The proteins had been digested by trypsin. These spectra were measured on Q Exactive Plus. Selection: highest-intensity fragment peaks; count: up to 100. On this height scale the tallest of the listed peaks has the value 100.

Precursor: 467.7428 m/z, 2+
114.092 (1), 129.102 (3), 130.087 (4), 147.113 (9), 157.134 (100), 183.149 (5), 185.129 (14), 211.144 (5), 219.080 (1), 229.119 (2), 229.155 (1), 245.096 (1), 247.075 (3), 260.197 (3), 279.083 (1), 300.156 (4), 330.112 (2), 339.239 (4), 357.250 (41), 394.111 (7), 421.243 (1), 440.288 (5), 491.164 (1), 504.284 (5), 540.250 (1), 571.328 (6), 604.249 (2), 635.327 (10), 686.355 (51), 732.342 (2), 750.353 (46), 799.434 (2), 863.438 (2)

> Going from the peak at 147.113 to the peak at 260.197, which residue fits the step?
The difference is 113.084, which corresponds to leucine or isoleucine (L/I), residue mass 113.084.

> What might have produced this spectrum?
1. AIDMM(+15.99)PLK (confidence 0.98)

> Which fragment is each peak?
{"y(1)-H2O+": 129.10, "y(1)-NH3+": 130.09, "y(1)+": 147.11, "a(2)+": 157.13, "int(PL-CO)": 183.15, "b(2)+": 185.13, "int(PL)": 211.14, "int(DM-CO)": 219.08, "int(ID)": 229.12, "int(M(+15.99)P)": 245.10, "int(DM)": 247.08, "y(2)+": 260.20, "int(MM(+15.99))": 279.08, "b(3)+": 300.16, "y(3)-H2O+": 339.24, "y(3)+": 357.25, "int(DMM(+15.99))": 394.11, "y(4)-CH4SO+": 440.29, "int(DMM(+15.99)P)": 491.16, "y(4)+": 504.28, "y(5)-CH4SO+": 571.33, "y(5)+": 635.33, "y(6)-CH4SO+": 686.36, "y(6)-H2O+": 732.34, "y(6)+": 750.35, "y(7)-CH4SO+": 799.43, "y(7)+": 863.44}

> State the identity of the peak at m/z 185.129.
The ion b(2)+ gives the peak at m/z 185.129; it corresponds to the first 2 residues (AI), charge 1+.